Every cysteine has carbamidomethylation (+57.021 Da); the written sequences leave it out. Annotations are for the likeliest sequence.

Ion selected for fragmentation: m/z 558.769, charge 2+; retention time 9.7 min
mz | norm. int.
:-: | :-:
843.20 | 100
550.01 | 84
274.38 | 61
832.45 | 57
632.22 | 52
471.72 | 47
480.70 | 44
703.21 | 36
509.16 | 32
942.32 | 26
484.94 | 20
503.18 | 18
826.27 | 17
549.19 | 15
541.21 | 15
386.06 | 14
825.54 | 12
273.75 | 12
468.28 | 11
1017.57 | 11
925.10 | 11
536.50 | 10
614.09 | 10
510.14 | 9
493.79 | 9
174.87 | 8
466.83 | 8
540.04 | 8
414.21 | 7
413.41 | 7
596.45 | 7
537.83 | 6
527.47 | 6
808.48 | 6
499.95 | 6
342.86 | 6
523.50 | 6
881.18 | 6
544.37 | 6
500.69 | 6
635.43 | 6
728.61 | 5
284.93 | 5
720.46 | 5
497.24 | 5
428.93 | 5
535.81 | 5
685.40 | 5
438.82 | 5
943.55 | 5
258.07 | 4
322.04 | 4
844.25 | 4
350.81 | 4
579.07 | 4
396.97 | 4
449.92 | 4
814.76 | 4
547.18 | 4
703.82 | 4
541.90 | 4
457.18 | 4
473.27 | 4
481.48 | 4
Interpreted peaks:
y(1): 174.87
y(2): 274.38
y(4): 503.18
y(5): 632.22
y(6): 703.21
y(7): 832.45
y(8)^2+: 480.70
y(9): 1017.57
y(9)^2+: 509.16
b(3): 284.93
b(4): 414.21
b(6): 614.09
b(8): 843.20
b(9): 942.32
b(4)-NH3: 396.97
b(5)-NH3: 468.28
b(8)-NH3: 826.27
a(4): 386.06
a(5): 457.18
precursor-H2O^2+: 550.01
b(8) isotope: 844.25
Possible sequences:
1. VGQEAENDVR (high)
Theoretical neutral mass: 1115.5207 Da | Share of listed intensity explained: 65% | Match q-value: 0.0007 | Protein: BREX system P-loop protein BrxC (C8U37_11465, A0A2T5IHR1) | Species: Trichococcus patagoniensis | Residues whose order the peaks leave open: N7-D8

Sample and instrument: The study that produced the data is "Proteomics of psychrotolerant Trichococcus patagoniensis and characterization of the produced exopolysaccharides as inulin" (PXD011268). organism=Trichococcus patagoniensis. Sample details: strain: DSM 18806T; material: cells; treatment: growth at 30 °C; extract: French press lysate, in-gel tryptic digest; fraction: gel slice d. Protease: trypsin. Instrument: LTQ Orbitrap; fragmentation: CID. Fragment m/z values are accurate only to about 0.5.